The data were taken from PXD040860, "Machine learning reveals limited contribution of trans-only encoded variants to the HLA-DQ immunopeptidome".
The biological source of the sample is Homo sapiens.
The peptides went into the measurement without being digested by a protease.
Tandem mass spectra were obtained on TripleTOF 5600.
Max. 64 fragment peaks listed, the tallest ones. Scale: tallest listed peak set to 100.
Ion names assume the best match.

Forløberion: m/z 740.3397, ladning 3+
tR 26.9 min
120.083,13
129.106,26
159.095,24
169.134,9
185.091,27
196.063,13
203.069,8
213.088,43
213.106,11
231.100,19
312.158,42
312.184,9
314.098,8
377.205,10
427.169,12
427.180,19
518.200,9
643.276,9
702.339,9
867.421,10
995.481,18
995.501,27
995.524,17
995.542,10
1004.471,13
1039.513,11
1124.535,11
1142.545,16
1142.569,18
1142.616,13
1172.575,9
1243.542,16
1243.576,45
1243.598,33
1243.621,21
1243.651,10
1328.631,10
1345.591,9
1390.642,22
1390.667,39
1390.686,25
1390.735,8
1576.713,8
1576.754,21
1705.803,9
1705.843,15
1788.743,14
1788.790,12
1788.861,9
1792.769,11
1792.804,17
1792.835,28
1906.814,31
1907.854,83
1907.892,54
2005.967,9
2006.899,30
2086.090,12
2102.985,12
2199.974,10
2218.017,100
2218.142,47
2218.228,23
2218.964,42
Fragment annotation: 377.205 = y3, 1039.513 = y9, 1243.598 = y11, 1390.667 = y12, 1576.754 = y13, 1705.803 = y14, 1792.835 = y15, 1907.854 = y16, 2006.899 = y17, 213.088 = b2, 312.158 = b3, 427.180 = b4, 231.100 = y2-H2O, 702.339 = y7-H2O, 185.091 = a2, 120.083 = immonium F
Interpretation: DPVDSEWFGFYRSGQAKET
ID confidence: 0.99
Theoretical neutral mass: 2217.9967 Da | Share of listed intensity explained: 33% | Protein match: Palmitoyl-protein thioesterase 1 (PPT1, P50897) | Organism: Homo sapiens | Measured neutral mass: 2217.997 Da